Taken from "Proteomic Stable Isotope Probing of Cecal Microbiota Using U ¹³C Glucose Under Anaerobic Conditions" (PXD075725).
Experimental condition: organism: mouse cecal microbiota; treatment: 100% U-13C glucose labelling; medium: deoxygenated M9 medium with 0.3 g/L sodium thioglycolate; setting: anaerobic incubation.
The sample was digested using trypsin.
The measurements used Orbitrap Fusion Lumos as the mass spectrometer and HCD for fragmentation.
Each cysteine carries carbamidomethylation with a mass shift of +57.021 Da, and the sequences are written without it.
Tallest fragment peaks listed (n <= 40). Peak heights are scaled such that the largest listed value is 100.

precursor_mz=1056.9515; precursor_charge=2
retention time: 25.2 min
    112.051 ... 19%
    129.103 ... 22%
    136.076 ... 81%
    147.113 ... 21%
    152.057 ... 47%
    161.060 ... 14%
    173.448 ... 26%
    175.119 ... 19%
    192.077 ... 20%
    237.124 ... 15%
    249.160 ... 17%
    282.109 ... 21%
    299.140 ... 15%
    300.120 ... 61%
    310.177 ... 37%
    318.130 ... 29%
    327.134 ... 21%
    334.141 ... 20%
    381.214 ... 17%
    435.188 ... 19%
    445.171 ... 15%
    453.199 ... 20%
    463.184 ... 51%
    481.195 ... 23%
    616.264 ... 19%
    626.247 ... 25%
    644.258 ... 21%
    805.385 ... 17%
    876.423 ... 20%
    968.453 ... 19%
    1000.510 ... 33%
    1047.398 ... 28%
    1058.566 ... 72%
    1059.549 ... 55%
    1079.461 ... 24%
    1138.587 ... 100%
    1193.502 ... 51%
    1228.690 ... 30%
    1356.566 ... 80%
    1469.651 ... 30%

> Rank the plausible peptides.
ESTYYIYNNCSHEAAYK, 99%

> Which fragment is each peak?
147.113 y1, 310.177 y2, 381.214 y3, 805.385 y7, 1079.461 y9, 1193.502 y10, 1356.566 y11, 1469.651 y12, 318.130 b3, 481.195 b4, 644.258 b5, 129.103 y1-H2O, 300.120 b3-H2O, 463.184 b4-H2O, 626.247 b5-H2O, 453.199 a4, 616.264 a5, 299.140 YY-CO internal, 327.134 YY internal, 435.188 EAAY internal, 136.076 imm Y

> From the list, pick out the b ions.
b3, b4 and b5.